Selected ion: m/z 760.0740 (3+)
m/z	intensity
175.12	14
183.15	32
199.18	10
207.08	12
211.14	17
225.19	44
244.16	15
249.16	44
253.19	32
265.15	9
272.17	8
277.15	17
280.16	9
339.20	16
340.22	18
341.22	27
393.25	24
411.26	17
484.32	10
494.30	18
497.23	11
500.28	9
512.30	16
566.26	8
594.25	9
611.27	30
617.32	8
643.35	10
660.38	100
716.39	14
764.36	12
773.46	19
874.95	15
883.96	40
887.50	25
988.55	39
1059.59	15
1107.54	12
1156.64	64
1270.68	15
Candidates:
  [+26.0157]-LLSATPPSSQNPATNIPLQFR: probable, 85%
Calculated monoisotopic mass: 2277.2117 Da
Mass error: -5.1 ppm
Matched intensity: 73%
Bonds covered: 12 of 20
From protein: Neutrophilic granule protein (Ngp, O08692)
Taxon: Mus musculus
Neutral mass: 2277.200 Da
Marked peaks:
175.12	14	y1+
183.15	32	int IP-CO
199.18	10	none
207.08	12	none
211.14	17	int IP
225.19	44	a2+
244.16	15	none
249.16	44	none
253.19	32	b2+
265.15	9	none
272.17	8	none
277.15	17	none
280.16	9	none
339.20	16	int PLQ
340.22	18	b3+
341.22	27	none
393.25	24	b4-H2O+
411.26	17	b4+
484.32	10	none
494.30	18	b5-H2O+
497.23	11	int PPSSQ
500.28	9	none
512.30	16	b5+
566.26	8	none
594.25	9	none
611.27	30	int PPSSQN
617.32	8	none
643.35	10	y5-NH3+
660.38	100	y5+
716.39	14	none
764.36	12	none
773.46	19	y6+
874.95	15	y16-H2O++
883.96	40	y16++
887.50	25	y7+
988.55	39	y8+
1059.59	15	y9+
1107.54	12	none
1156.64	64	y10+
1270.68	15	y11+

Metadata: Source species: Mus musculus. Protein digestion was performed with trypsin. Instrument: Orbitrap Fusion Lumos (fragmentation by HCD).